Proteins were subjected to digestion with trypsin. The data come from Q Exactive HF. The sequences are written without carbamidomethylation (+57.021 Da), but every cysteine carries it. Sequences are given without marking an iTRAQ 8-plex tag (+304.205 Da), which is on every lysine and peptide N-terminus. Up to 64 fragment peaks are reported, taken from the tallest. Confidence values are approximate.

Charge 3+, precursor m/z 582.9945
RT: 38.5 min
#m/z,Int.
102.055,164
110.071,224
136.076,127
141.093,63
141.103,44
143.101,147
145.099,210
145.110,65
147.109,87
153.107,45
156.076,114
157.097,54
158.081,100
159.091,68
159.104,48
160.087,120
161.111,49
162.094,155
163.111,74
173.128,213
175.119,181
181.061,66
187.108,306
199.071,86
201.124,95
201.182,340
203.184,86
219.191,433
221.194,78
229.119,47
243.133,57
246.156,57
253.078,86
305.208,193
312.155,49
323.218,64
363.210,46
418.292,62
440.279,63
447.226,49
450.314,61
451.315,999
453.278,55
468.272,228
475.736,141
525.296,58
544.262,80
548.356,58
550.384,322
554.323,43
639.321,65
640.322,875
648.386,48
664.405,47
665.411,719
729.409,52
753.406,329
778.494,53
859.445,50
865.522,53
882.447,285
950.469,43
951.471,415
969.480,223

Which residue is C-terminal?
Lysine, symbol K.

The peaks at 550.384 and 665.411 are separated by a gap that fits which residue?
The observed gap, 115.027, agrees with the residue mass of asparagine (N) with deamidation, 115.027.

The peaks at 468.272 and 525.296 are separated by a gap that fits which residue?
That is a gap of 57.024, so it matches glycine (G) (residue mass 57.021).

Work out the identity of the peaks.
y1 451.315
y2 550.384
y3 665.411
y4 778.494
y5 865.522
y7++ 554.323
b1 468.272
b2 525.296
b3 640.322
b4 753.406
b5 882.447
b6 969.480
y3-NH3 648.386
b6-H2O 951.471
a1 440.279
SI-CO internal 173.128
SI internal 201.124
DI internal 229.119
IE internal 243.133
imm. E 102.055
imm. Y 136.076

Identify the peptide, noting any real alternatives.
* YGDIESIN[+0.9840]VK [0.99]

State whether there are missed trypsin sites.
No missed cleavages.

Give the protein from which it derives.
RNA recognition motif (RRM) (C7M84_016437, A0A3R7LX65), residues 80 to 89; the same sequence is also encoded elsewhere (other genes: 1).